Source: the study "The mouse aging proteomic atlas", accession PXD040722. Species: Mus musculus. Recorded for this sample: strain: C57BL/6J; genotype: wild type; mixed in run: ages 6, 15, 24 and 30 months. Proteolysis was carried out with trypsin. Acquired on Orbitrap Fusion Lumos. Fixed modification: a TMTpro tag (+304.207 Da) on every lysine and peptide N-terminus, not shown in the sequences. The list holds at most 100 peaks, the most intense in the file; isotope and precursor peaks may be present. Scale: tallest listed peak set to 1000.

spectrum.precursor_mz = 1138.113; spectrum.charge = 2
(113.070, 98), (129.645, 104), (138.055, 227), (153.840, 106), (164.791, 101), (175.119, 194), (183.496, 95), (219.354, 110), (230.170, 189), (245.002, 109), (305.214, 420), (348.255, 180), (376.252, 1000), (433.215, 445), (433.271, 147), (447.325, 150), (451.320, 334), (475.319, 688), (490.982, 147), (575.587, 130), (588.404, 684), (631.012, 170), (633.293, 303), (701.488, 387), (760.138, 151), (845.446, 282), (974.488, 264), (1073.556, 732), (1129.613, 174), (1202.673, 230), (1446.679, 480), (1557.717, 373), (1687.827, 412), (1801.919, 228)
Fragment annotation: 175.119 is y1; 305.214 is tag ion; 348.255 is a1; 376.252 is b1; 433.215 is y4; 447.325 is a2; 475.319 is b2; 588.404 is b3; 633.293 is y6; 701.488 is b4; 845.446 is y8; 974.488 is y9; 1073.556 is y10; 1202.673 is b9; 1446.679 is y14; 1557.717 is y15-NH3; 1687.827 is y16
First choice: AVLLQGSNDVELVAEGNSR, probability 0.99
Mods: only the fixed ones | Theoretical neutral mass: 2274.2140 Da | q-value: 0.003 | Observed mass: 2274.211 Da | Stretches of unproven order: G6-D9, L12-V13, A14-E15, G16-S18